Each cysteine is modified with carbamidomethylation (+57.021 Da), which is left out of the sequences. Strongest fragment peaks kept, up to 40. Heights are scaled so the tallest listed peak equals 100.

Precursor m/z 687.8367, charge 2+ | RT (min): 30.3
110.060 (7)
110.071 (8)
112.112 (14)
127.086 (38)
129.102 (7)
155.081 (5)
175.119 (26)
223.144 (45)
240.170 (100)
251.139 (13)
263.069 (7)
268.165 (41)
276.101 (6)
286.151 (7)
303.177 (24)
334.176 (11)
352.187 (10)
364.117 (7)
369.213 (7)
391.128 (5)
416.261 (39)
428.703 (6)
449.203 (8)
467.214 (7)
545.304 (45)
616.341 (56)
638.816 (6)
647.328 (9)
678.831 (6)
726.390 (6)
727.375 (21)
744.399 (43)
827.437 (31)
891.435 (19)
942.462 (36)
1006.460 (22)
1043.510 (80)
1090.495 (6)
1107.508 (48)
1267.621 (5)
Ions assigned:
175.119,y1 +R
303.177,y2 +Q
416.261,y3 +L
545.304,y4 +E
616.341,y5 +A
744.399,y6 +Q
891.435,y7 +M(+15.99)
1006.460,y8 +D
1107.508,y9 +T
155.081,b1 +(+26.02)-Q
268.165,b2 +L
369.213,b3 +T
286.151,y2-NH3
726.390,y6-H2O
727.375,y6-NH3
827.437,y7-CH4SO
942.462,y8-CH4SO
1043.510,y9-CH4SO
251.139,b2-NH3
352.187,b3-NH3
467.214,b4-NH3
127.086,a1
240.170,a2
678.831,precursor-H2O++
263.069,internal DM(+15.99)
276.101,internal M(+15.99)Q
364.117,internal TDM(+15.99)
391.128,internal DM(+15.99)Q
Potential peptides:
#1 (+26.02)-QLTDM(+15.99)QAELQR - good, 85%
Modified residues: an acetaldehyde adduct on the N-terminus and oxidation on M5
Precursor error: -1.5 ppm
Bonds covered: 10 of 10
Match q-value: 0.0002
Residues the ladder does not order: none

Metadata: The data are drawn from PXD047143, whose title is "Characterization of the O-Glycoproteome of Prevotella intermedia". Material from Prevotella intermedia ATCC 25611 = DSM 20706 was analysed. For digestion, trypsin was used. Measurements were performed with Orbitrap Fusion Lumos as the instrument.